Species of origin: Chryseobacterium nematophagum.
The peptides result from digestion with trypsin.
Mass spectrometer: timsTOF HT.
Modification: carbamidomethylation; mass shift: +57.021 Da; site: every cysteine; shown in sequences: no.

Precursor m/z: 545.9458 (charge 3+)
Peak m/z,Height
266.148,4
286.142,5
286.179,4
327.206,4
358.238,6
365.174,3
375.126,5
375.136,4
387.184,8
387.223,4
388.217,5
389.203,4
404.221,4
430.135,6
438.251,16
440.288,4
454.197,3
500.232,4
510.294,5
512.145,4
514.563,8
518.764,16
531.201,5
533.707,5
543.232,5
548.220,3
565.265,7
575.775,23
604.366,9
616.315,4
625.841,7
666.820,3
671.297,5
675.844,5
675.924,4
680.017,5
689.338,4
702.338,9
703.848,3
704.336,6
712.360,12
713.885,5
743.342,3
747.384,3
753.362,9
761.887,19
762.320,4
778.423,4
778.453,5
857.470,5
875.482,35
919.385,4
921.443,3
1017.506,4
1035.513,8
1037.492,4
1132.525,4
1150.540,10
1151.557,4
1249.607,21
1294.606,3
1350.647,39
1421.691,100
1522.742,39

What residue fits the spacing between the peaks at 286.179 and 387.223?
A difference of 101.044 is observed; it matches threonine (T), residue mass 101.048.

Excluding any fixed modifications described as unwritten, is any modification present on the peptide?
Nope.

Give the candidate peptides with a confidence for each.
ITATVDCPSSDITKK (very strong)

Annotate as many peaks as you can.
- b(3), 286.179
- internal VDC, 375.136
- internal ATVD, 387.184
- b(4), 387.223
- internal PSSDI, 500.232
- y(10)^2+, 575.775
- y(5), 604.366
- y(12)-H2O^2+, 666.820
- y(13)-H2O^2+, 702.338
- b(7)-H2O, 743.342
- y(14)-NH3^2+, 753.362
- y(7), 778.423
- y(8)-H2O, 857.470
- y(8), 875.482
- y(9)-H2O, 1017.506
- y(9), 1035.513
- y(10)-H2O, 1132.525
- y(10), 1150.540
- y(11), 1249.607
- y(12), 1350.647
- y(13), 1421.691
- y(14), 1522.742